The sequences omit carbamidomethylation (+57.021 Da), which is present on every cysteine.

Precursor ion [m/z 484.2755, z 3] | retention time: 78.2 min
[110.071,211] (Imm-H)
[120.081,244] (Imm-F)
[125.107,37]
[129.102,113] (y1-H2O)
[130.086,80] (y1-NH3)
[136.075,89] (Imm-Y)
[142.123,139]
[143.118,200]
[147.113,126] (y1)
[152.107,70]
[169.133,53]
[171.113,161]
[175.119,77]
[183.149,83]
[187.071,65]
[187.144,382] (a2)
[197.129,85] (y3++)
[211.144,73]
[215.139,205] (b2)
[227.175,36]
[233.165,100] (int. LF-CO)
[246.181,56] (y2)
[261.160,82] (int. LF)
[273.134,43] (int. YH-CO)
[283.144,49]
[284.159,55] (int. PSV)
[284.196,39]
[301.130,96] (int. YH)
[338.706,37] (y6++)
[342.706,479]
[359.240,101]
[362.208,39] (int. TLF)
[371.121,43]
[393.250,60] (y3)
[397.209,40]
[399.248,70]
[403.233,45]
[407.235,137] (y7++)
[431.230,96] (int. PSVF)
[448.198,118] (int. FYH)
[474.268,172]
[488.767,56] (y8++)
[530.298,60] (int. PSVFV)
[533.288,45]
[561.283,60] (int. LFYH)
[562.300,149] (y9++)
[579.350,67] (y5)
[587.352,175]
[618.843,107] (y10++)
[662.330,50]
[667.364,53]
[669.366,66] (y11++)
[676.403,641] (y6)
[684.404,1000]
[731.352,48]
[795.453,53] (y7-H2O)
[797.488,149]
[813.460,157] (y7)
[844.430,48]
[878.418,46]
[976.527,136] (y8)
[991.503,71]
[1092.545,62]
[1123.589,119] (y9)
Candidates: {"LTLFYHPSVFVK": "99%"}
Explained intensity: 52% | Cleavages seen: 10 of 11 | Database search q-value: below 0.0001 | From protein: Translation initiation factor eIF2B subunit gamma (TGME49_216260, A0A125YNU3) | Residues: 258-269 | Taxon: Toxoplasma gondii
Probably co-isolated: GILPLDAIR (2+), giving b2 171.113, y1 175.119, b3 284.196, y3 359.240, y4 474.268, y5 587.352, y6 684.404, y7 797.488

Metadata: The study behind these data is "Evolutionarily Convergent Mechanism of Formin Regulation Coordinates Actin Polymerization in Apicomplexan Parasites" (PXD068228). Sample species: Toxoplasma gondii ME49. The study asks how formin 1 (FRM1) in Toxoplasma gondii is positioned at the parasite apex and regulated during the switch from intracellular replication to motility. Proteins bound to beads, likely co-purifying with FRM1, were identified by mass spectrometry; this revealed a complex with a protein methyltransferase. Proteins were cut into peptides with trypsin. These spectra were measured on Orbitrap Eclipse.